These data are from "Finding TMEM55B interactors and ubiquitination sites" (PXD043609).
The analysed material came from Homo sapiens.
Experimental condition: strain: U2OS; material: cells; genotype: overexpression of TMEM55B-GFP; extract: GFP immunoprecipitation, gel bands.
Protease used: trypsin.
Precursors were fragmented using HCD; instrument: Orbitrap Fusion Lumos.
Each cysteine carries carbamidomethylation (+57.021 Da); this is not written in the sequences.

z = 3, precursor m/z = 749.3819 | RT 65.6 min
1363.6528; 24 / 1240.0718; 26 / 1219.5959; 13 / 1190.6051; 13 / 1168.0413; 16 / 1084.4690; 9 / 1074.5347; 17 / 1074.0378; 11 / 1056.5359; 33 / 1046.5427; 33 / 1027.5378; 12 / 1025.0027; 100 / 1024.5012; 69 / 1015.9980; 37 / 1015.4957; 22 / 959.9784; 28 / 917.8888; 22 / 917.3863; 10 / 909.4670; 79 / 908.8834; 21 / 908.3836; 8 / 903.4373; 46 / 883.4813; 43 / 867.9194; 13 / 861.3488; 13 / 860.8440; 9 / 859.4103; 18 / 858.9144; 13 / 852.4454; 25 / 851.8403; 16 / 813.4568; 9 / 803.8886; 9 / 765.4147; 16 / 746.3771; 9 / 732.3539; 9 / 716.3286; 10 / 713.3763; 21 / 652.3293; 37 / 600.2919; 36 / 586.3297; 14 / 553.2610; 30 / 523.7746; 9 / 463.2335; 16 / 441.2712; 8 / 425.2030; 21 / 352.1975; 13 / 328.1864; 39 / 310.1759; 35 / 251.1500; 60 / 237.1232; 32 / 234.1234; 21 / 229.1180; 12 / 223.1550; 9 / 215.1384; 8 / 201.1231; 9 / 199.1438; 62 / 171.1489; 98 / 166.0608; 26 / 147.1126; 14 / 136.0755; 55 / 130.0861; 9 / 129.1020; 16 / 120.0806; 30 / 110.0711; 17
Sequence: VVELAQDKGSYFGSLVQDYK (0.99)
Modifications: none
Molecular formula: C102H156N24O33
Calculated mass: 2245.1267 Da
Error: -1.2 ppm
Share of listed intensity explained: 70%
Bond coverage: 18 of 19
Protein's organism: Homo sapiens
Precursor neutral mass: 2245.124 Da
Order not shown by the fragments: G9-S10
Explained peaks: 147.1126 is y1 | 310.1759 is y2 | 425.2030 is y3 | 553.2610 is y4 | 652.3293 is y5 | 765.4147 is y6 | 852.4454 is y7 | 909.4670 is y8 | 1056.5359 is y9 | 1219.5959 is y10 | 1363.6528 is y12 | 746.3771 is y13 2+ | 803.8886 is y14 2+ | 867.9194 is y15 2+ | 903.4373 is y16 2+ | 959.9784 is y17 2+ | 1024.5012 is y18 2+ | 1074.0378 is y19 2+ | 199.1438 is b2 | 328.1864 is b3 | 441.2712 is b4 | 883.4813 is b8 | 1027.5378 is b10 | 1190.6051 is b11 | 129.1020 is y1-H2O | 130.0861 is y1-NH3 | 858.9144 is y15-H2O 2+ | 859.4103 is y15-NH3 2+ | 1015.4957 is y18-H2O 2+ | 732.3539 is b14-H2O 2+ | 171.1489 is a2 | 201.1231 is internal SL | 229.1180 is internal VE | 120.0806 is immonium F | 136.0755 is immonium Y | 1015.9980 is y18-H2O 2+ 13C | 1025.0027 is y18 2+ 13C | 1074.5347 is y19 2+ 13C